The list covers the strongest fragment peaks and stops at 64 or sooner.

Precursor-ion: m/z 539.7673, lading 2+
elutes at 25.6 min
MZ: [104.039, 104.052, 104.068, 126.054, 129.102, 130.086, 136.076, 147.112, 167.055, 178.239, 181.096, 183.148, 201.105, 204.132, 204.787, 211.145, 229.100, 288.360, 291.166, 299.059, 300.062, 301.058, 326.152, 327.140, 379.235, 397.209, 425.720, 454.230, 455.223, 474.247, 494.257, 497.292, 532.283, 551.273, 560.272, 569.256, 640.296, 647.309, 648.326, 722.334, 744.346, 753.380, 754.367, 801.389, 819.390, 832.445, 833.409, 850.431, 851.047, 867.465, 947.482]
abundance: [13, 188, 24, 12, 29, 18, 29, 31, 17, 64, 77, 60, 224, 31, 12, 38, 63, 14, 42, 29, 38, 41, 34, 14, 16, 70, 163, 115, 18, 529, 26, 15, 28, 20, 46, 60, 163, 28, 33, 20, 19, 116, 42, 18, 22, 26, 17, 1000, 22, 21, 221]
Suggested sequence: MPPLADYSGK (99%)
Chemical formula: C48H75N11O15S | Calculated mass: 1077.5165 Da | Share of listed intensity explained: 83% | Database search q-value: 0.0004 | From protein: Uncharacterized protein (I4F81_009611, A0ACC3CBD7) | Position in protein: 114-123 | Observed mass: 1077.520 Da | Residues the ladder does not order: none
Interpreted peaks: [(104.052, "Imm-M"), (129.102, "y1-18"), (130.086, "y1-17"), (136.076, "Imm-Y"), (147.112, "y1"), (183.148, "int. PL-28"), (201.105, "a2"), (204.132, "y2"), (211.145, "int. PL"), (229.100, "b2"), (291.166, "y3"), (326.152, "b3"), (379.235, "int. PPLA"), (397.209, "int. PLAD"), (425.720, "y8^2+"), (454.230, "y4"), (474.247, "y9^2+"), (494.257, "int. PPLAD"), (560.272, "int. PLADY"), (569.256, "y5"), (640.296, "y6"), (753.380, "y7"), (833.409, "y8-17"), (850.431, "y8"), (947.482, "y9")]

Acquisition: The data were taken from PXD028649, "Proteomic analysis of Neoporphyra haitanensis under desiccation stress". Sample origin: Pyropia haitanensis. Conditions of this sample: material: thalli; treatment: hydrated (control). The proteins were cleaved with trypsin. Mass spectrometer: Orbitrap Fusion Lumos. Fragmentation method: HCD.